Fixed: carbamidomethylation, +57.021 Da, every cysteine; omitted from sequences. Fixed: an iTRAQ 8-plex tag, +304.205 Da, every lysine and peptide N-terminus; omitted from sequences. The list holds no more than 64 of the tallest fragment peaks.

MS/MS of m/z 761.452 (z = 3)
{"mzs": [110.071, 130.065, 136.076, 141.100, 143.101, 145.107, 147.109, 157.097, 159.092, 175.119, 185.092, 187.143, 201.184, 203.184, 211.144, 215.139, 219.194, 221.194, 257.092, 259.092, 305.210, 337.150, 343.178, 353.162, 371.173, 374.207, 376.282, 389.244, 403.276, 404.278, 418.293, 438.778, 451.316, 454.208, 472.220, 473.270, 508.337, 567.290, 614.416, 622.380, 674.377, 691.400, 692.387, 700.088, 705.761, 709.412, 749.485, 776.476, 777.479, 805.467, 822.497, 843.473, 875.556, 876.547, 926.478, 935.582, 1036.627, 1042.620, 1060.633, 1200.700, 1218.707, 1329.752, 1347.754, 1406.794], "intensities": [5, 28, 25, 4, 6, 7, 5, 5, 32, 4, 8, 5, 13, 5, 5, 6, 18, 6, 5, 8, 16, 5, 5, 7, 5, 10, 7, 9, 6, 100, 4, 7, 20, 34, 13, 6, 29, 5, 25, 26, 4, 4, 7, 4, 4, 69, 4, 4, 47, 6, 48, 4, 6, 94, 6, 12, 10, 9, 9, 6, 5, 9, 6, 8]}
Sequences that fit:
1) VPLYVPSWTILSNGK: very high
Mods: only the fixed ones; Chemical formula: C94[13C]14H172N24[15N]2O27; Measured neutral mass: 2281.334 Da; Order taken from the database: P2-L3, P6-S7
Identified fragments:
| m/z | ion |
|---|---|
| 136.076 | immonium Y |
| 157.097 | internal PS-CO |
| 159.092 | immonium W |
| 185.092 | internal PS |
| 187.143 | internal TI-CO |
| 211.144 | internal PL |
| 215.139 | internal TI |
| 305.210 | cleaved tag |
| 353.162 | internal PSW-H2O |
| 371.173 | internal PSW |
| 374.207 | internal PLY |
| 376.282 | a1 |
| 404.278 | b1 |
| 451.316 | y1 |
| 472.220 | internal PSWT |
| 508.337 | y2 |
| 614.416 | b3 |
| 622.380 | y3 |
| 691.400 | y4-H2O |
| 692.387 | y4-NH3 |
| 709.412 | y4 |
| 749.485 | a4 |
| 777.479 | b4 |
| 805.467 | y5-NH3 |
| 822.497 | y5 |
| 876.547 | b5 |
| 935.582 | y6 |
| 1036.627 | y7 |
| 1042.620 | b7-H2O |
| 1060.633 | b7 |
| 1329.752 | b9-H2O |
| 1347.754 | b9 |
| 1406.794 | y10 |

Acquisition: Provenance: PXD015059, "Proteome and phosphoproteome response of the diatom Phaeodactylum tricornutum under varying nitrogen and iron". Sample origin: Phaeodactylum tricornutum. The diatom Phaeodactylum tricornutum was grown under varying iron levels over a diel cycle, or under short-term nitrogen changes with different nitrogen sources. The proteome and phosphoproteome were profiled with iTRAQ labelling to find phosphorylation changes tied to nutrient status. The protease here was trypsin. The mass spectrometer was LTQ Orbitrap Velos.